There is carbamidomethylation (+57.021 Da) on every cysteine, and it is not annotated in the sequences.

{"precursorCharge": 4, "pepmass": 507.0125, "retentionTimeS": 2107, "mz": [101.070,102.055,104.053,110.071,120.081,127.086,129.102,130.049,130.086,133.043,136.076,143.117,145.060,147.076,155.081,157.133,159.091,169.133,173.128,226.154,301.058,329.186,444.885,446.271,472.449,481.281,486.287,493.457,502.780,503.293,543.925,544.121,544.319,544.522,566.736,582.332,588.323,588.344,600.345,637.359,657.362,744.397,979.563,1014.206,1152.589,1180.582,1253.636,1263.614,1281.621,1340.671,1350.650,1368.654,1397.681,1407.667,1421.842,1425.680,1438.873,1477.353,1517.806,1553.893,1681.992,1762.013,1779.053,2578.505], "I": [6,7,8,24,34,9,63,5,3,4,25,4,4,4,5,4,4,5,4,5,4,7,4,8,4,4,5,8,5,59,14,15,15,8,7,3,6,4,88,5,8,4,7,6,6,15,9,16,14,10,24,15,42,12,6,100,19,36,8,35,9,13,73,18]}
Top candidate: SGPRAFSSRSFTSGPGARIS, probability 90%
Formula: C86H137N29O28; Share of listed intensity explained: 49%; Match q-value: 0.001; Taxon: Mus musculus; Precursor neutral mass: 2024.021 Da; Stretches of unproven order: S1-G2, P3-F11, A17-S20
Peak annotations: {"immonium F": 120.081, "int. GP-CO": 127.086, "b2": 145.060, "int. GP": 155.081, "y7(2+)": 329.186, "y4": 446.271, "y5": 503.293, "y6-H2O": 582.332, "y6": 600.345, "y7": 657.362, "y8": 744.397, "a11": 1152.589, "b11": 1180.582, "a12": 1253.636, "b12-H2O": 1263.614, "b12": 1281.621, "a13": 1340.671, "b13-H2O": 1350.650, "b13": 1368.654, "a14": 1397.681, "b14-H2O": 1407.667, "b14": 1425.680}

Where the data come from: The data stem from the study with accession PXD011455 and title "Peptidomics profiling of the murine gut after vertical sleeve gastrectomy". The sample analysed here came from Mus musculus. Sample conditions: extract: 80% acetonitrile supernatant, HLB solid phase extraction, reduced and alkylated peptides. Take into account that no protease digestion was applied to these peptides. Acquired on Q Exactive.